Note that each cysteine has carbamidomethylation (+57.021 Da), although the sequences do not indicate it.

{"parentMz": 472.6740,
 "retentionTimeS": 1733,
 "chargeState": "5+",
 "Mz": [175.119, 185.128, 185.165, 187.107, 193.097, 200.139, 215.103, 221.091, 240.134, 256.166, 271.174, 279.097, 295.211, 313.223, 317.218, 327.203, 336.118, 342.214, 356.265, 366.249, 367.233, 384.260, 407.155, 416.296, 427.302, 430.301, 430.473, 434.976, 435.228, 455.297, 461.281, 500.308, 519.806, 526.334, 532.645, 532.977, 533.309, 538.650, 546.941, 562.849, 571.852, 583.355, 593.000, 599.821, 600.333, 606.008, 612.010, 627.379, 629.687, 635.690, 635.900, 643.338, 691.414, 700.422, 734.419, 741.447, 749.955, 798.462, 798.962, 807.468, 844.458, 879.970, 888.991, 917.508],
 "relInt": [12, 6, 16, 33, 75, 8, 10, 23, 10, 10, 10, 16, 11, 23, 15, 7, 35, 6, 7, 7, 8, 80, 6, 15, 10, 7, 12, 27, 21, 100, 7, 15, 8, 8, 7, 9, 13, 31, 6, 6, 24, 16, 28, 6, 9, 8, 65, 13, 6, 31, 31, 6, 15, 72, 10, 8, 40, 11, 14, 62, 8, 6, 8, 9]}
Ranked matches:
1. KALAAAGYDVEKNNSRIKLGIK (50%)
2. KALAAAGYDVEKNNSRIKLGLK (50%)
Mass alone cannot separate the I and L versions.
Matched peaks for the first candidate: 317.218 [y3], 430.301 [y4], 571.852 [y10 2+], 635.900 [y11 2+], 700.422 [y12 2+], 749.955 [y13 2+], 500.308 [y13 3+], 807.468 [y14 2+], 538.650 [y14 3+], 888.991 [y15 2+], 593.000 [y15 3+], 917.508 [y16 2+], 612.010 [y16 3+], 635.690 [y17 3+], 200.139 [b2], 313.223 [b3], 384.260 [b4], 455.297 [b5], 526.334 [b6], 583.355 [b7], 562.849 [y10-H2O 2+], 691.414 [y12-H2O 2+], 741.447 [y13-NH3 2+], 798.462 [y14-H2O 2+], 798.962 [y14-NH3 2+], 295.211 [b3-H2O], 366.249 [b4-H2O], 367.233 [b4-NH3], 356.265 [a4], 427.302 [a5], 185.128 [AL internal], 187.107 [DV-CO internal], 193.097 [GY-CO internal], 215.103 [DV internal], 221.091 [GY internal], 256.166 [ALA internal], 279.097 [YD internal], 327.203 [ALAA internal], 336.118 [GYD internal], 407.155 [AGYD internal]

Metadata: The sample analysed here came from Homo sapiens. The proteins underwent trypsin digestion. Peptides were fragmented with HCD.